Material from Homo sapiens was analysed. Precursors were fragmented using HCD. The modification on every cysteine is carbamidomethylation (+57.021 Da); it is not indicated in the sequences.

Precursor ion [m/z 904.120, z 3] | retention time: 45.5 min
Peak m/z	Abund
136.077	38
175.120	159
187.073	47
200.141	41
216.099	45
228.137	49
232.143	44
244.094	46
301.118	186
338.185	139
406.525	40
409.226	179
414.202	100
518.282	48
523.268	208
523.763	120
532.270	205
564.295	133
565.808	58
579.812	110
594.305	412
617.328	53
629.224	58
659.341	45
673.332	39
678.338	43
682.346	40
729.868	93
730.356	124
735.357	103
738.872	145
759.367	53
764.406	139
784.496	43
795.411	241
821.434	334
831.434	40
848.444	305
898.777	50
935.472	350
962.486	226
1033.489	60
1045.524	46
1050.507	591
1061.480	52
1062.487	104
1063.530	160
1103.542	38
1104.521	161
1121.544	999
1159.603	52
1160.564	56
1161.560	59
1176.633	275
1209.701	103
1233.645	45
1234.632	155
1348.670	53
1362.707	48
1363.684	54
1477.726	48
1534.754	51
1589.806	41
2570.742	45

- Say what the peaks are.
  y1 +R = 175.120, y2 +Y = 338.185, y3 +A = 409.226, y5 +GQ = 594.305, y7 +GL = 764.406, y8 +G = 821.434, y9 +N = 935.472, y10 +D = 1050.507, y11 +A = 1121.544, y12 +I = 1234.632, y13 +N = 1348.670, y14 +E = 1477.726, y15 +G = 1534.754, b6 = 564.295, b7 +N = 678.338, b8 +G = 735.357, b9 +I = 848.444, b10 +N = 962.486, b11 +T = 1063.530, b11++ = 532.270, b12 +L = 1176.633, b13 +G = 1233.645, b13++ = 617.328, b14 +E = 1362.707, b15++ +N = 738.872, b16 +I = 1589.806, b16++ = 795.411, y10-NH3 = 1033.489, y11-H2O = 1103.542, y11-NH3 = 1104.521, y15-NH3++ = 759.367, b11-H2O = 1045.524, b11-H2O++ = 523.268, b11-NH3++ = 523.763, b12-NH3 = 1159.603, b12-H2O++ = 579.812, b14-NH3++ = 673.332, b15-H2O++ = 729.868, b15-NH3++ = 730.356, internal GE = 187.073, internal LN-CO = 200.141, internal NT = 216.099, internal LN = 228.137, internal EN = 244.094, internal GEN = 301.118, internal LGEN = 414.202, Y immonium = 136.077

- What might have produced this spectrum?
  1. AGGQHLNGINTLGENIADNGGLGQAYR | 0.99

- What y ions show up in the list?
  y1, y2, y3, y5, y7, y8, y9, y10, y11, y12, y13, y14 and y15.